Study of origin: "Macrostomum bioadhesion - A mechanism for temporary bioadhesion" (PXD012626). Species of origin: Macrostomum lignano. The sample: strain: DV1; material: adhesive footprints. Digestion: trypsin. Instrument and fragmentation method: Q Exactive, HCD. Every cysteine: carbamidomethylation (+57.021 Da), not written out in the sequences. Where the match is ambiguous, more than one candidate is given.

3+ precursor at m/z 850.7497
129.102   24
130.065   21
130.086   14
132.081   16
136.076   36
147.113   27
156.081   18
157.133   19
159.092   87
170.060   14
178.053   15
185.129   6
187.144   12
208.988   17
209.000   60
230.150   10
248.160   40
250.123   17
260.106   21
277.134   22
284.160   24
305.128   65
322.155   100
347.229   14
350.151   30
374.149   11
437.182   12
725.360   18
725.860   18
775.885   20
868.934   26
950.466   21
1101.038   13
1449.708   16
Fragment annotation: {"y1-H2O": 129.102, "y1-NH3": 130.086, "Y immonium": 136.076, "y1": 147.113, "W immonium": 159.092, "y2-H2O": 230.150, "y2": 248.160, "a2": 322.155, "y3": 347.229, "b2": 350.151, "b3": 437.182, "y12^2+": 725.360, "y12^2+ isotope": 725.860, "y13^2+": 775.885, "y15^2+": 868.934, "y16^2+": 950.466, "y19^2+": 1101.038, "y12": 1449.708}
Possible sequences:
1) WYSTLYSVTPIFDRNACEVTK, probability 0.90
Formula: C116H172N28O35S | Calculated monoisotopic mass: 2549.2261 Da | Mass error: +0.5 ppm | Explained intensity: 59% | Cleavages seen: 9 of 20 | Residues the ladder does not order: W1-Y2, T4-L5, S7-V8, P10-E18